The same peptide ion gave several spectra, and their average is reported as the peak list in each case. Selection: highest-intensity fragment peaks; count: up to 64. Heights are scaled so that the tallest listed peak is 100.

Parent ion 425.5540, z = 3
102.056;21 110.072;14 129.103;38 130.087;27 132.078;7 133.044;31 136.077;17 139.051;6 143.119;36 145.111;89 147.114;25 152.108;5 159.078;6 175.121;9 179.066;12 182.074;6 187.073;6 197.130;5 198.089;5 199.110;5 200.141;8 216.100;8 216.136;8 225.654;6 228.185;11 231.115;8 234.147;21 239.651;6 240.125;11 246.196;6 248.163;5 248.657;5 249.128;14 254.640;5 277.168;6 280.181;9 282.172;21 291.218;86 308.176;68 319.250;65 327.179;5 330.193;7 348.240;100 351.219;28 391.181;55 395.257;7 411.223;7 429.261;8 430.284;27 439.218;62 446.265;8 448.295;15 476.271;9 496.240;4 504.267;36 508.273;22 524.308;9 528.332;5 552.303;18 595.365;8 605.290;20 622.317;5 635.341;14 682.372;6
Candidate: [iTRAQ4plex]-YMITNC[Carbamidomethyl]GK[iTRAQ4plex]
Est. probability: 99%
Other contenders: none in contention
Mods: an iTRAQ 4-plex tag on the N-terminus, carbamidomethylation on C6 and an iTRAQ 4-plex tag on K8
Cleavages seen: 7 of 7
Marked peaks: Imm-C(cam) (133.044), Imm-Y (136.077), tag ion (145.111), y3^2 (254.640), a1 (280.181), y1 (291.218), b1 (308.176), y2 (348.240), a2 (411.223), b2 (439.218), y3 (508.273), a3 (524.308), b3 (552.303), y4-NH3 (605.290), y4 (622.317), b4-H2O (635.341)

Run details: Sample from Plasmodium falciparum. MS/MS fragmentation: HCD.